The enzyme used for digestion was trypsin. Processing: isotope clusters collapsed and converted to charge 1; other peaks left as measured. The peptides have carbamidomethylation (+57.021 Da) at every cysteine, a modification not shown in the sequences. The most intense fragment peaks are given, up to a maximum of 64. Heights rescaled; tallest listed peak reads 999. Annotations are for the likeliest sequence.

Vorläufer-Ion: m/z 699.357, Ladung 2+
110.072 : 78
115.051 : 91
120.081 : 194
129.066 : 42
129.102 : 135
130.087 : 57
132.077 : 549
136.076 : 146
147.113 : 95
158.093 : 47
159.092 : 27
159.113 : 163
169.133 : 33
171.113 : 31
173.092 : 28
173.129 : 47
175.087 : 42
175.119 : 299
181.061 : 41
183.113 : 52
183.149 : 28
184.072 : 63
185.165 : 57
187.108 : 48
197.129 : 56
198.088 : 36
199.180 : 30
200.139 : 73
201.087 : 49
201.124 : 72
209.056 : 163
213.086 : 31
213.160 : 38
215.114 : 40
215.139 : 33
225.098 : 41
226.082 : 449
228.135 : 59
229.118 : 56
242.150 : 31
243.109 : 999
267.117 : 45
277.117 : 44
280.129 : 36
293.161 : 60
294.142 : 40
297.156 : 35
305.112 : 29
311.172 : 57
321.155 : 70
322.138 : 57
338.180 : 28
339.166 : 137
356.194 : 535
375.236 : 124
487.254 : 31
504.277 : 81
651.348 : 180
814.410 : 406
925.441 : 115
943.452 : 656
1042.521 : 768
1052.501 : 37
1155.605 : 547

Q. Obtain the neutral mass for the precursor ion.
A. It comes to 1396.699 Da, via (m/z − 1.00728) × 2.

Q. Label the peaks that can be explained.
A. 120.081 = imm. F; 136.076 = imm. Y; 158.093 = y1-NH3; 173.129 = internal TV-CO; 175.119 = y1; 183.113 = internal TV-H2O; 185.165 = internal LV-CO; 201.124 = internal TV; 213.160 = internal LV; 215.114 = a2; 225.098 = b2-H2O; 226.082 = b2-NH3; 229.118 = internal VE; 242.150 = internal QL; 243.109 = b2; 277.117 = internal FE; 338.180 = b3-H2O; 339.166 = b3-NH3; 356.194 = b3; 375.236 = y3; 487.254 = y4-NH3; 504.277 = y4; 651.348 = y5; 814.410 = y6; 925.441 = y7-H2O; 943.452 = y7; 1042.521 = y8; 1155.605 = y9

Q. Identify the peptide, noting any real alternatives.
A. NQLVEYFETVR
Estimated confidence: near certain, 99%